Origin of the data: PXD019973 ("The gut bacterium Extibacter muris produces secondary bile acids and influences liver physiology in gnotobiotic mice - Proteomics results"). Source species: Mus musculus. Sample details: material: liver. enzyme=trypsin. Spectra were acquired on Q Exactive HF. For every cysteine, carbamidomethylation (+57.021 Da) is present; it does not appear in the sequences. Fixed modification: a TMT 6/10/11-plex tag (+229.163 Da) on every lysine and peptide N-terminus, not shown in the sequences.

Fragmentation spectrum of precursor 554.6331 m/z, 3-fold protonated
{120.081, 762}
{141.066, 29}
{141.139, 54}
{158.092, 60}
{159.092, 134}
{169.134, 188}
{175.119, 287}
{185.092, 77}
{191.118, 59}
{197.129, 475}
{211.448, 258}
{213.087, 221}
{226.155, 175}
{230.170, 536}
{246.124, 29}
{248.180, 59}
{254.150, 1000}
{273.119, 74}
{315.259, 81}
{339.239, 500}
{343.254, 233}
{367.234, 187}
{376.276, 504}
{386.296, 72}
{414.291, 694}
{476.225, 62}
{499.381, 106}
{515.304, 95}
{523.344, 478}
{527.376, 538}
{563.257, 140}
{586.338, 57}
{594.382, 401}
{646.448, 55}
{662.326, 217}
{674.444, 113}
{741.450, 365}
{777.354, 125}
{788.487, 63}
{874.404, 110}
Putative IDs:
1) LALFNPDVSWDR 99%
PTMs: only the fixed ones
Formula: C74[13C]4H117N18[15N]O21
Calculated mass: 1660.8776 Da
Explained intensity: 49%
Backbone bonds with an ion: 10 of 11
Protein match: Cytochrome c oxidase subunit NDUFA4 (Ndufa4, Q62425)
Protein positions: 36-47
Measured neutral mass: 1660.877 Da
Annotation:
m/z 120.081: immonium F
m/z 414.291: b2
m/z 527.376: b3
m/z 230.170: tag ion
m/z 175.119: y1
m/z 343.254: b1
m/z 213.087: int. PD
m/z 662.326: y5
m/z 563.257: y4
m/z 159.092: immonium W
m/z 777.354: y6
m/z 674.444: b4
m/z 874.404: y7
m/z 499.381: a3
m/z 315.259: a1
m/z 185.092: int. PD-CO
m/z 273.119: y2-NH3
m/z 386.296: a2
m/z 788.487: b5
m/z 476.225: y3
m/z 158.092: y1-NH3
m/z 646.448: a4